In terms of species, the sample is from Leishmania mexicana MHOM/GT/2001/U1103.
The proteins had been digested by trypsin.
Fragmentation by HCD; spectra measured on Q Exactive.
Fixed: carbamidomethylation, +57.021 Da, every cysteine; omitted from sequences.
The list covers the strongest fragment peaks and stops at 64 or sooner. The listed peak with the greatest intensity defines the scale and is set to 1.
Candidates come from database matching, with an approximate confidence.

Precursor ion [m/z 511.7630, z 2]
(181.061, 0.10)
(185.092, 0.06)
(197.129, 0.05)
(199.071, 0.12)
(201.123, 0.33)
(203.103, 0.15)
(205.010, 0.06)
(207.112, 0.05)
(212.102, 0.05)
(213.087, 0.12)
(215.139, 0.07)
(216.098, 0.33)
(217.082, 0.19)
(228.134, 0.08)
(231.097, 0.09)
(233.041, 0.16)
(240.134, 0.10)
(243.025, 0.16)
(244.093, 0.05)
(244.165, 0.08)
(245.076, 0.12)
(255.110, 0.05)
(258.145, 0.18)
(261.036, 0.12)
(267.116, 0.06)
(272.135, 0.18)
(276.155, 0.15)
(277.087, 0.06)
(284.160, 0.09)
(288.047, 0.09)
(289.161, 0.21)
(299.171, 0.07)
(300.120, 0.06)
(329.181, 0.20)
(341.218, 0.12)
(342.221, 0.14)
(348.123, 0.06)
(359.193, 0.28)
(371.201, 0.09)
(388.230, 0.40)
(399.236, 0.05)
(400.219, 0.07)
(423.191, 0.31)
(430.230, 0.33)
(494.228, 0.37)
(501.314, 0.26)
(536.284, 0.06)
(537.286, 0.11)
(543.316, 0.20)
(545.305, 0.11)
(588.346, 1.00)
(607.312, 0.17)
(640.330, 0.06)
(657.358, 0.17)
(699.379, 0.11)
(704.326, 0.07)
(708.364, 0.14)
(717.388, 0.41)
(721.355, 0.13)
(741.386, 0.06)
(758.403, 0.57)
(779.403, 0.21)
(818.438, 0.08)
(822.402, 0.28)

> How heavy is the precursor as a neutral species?
The expression (m/z − 1.00728) × 2 evaluates to 1021.511 Da.

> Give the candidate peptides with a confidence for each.
1. SITNLAM[+15.9949]EK [99%]

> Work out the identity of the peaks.
276.155 (y2); 423.191 (y3); 494.228 (y4); 607.312 (y5); 721.355 (y6); 822.402 (y7); 201.123 (b2); 258.145 (y2-H2O); 359.193 (y3-CH4SO); 430.230 (y4-CH4SO); 543.316 (y5-CH4SO); 657.358 (y6-CH4SO); 704.326 (y6-NH3); 758.403 (y7-CH4SO); 284.160 (b3-H2O)

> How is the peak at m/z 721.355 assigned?
Assignment for m/z 721.355: y6, i.e. the last 6 residues (NLAMEK), charge 1+.

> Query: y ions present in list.
y2, y3, y4, y5, y6 and y7.

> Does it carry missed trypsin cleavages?
No site was missed.